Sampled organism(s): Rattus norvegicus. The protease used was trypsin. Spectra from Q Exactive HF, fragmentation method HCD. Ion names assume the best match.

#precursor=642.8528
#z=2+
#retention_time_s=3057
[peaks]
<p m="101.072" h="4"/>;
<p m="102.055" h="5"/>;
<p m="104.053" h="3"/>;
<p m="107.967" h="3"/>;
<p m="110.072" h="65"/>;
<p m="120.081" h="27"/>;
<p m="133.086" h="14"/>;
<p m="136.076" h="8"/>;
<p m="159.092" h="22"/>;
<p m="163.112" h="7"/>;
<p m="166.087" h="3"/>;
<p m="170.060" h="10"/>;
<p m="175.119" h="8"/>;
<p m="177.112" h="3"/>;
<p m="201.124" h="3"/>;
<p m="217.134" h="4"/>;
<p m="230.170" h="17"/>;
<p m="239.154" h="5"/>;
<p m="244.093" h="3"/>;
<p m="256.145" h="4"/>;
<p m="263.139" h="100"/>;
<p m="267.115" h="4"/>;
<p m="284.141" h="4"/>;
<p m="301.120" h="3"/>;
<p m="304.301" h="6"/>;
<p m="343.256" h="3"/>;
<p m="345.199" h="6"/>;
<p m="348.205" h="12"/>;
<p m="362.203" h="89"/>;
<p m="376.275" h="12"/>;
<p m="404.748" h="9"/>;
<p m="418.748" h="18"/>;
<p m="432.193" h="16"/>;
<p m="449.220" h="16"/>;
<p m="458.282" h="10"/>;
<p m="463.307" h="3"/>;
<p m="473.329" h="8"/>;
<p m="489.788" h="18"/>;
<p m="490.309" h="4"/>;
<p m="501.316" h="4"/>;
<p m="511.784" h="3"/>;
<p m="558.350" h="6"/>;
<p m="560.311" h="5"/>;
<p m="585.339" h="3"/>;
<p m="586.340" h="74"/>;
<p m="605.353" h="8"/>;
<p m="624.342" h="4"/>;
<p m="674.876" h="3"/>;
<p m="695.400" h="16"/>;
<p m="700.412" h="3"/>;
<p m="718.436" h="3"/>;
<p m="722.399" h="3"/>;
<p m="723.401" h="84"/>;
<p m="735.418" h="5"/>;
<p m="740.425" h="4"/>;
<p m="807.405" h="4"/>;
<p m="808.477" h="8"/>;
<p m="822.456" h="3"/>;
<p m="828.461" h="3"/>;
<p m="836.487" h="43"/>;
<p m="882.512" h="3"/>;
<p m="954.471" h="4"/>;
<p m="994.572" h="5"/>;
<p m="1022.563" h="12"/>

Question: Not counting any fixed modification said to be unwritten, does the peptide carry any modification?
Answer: Yes, it is modified: a TMT 6/10/11-plex tag on the N-terminus.

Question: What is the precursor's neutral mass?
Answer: Mass (neutral) 1283.691 Da, computed as (m/z − 1.00728) × 2.

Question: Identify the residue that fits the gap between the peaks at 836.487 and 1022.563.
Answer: Peak-to-peak difference 186.076; matches tryptophan (W), residue mass 186.079.

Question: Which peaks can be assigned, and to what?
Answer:
166.087,y1
263.139,y2
449.220,y3
345.199,b1
458.282,b2
586.340,b3
723.401,b4
362.203,b4²⁺
836.487,b5
418.748,b5²⁺
1022.563,b6
511.784,b6²⁺
560.311,b7²⁺
558.350,a3
695.400,a4
994.572,a6
256.145,int(WP-CO)
284.141,int(WP)
101.072,Imm-Q
110.072,Imm-H
120.081,Imm-F
159.092,Imm-W
230.170,cleaved tag

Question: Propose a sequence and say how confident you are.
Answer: [TMT6plex]-DLQHIWPF
Confidence: confident, 99%

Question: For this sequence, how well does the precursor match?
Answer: m/z (calc) = 642.8506; error = +3.5 ppm.

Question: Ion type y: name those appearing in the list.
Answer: y1, y2 and y3.